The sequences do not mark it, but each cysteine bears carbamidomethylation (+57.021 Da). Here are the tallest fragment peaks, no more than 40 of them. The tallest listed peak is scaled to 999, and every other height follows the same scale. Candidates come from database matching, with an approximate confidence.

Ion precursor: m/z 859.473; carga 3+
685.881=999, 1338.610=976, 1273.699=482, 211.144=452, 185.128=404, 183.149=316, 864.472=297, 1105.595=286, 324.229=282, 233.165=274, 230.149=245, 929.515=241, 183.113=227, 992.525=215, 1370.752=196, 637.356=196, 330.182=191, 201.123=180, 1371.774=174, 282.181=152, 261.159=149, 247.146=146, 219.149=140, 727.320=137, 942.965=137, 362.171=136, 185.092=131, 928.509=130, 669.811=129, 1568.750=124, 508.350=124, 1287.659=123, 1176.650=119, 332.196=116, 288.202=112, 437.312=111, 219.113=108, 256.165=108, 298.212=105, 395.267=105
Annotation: 1338.610 (y12) | 185.128 (b2) | 324.229 (int PLL) | 282.181 (int LAP) | 727.320 (y6) | 942.965 (y17(2+)) | 669.811 (y12(2+)) | 508.350 (int PLLLA) | 332.196 (int LAF) | 437.312 (int PLLL) | 256.165 (b3) | 298.212 (int LLA) | 395.267 (int LAPL)
First choice: ALAPLLLAFVTKPNSALESCSFAR, 0.60

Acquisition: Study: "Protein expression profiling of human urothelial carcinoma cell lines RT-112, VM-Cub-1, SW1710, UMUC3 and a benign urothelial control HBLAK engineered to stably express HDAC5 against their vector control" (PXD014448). The sample was sourced from Homo sapiens. Conditions of this sample: strain: SW1710; material: cultured cells; genotype: empty vector control; health: urothelial carcinoma; medium: DMEM GlutaMAX with 10% fetal calf serum. The digestion used trypsin. Note that the data were acquired on Q Exactive with HCD fragmentation.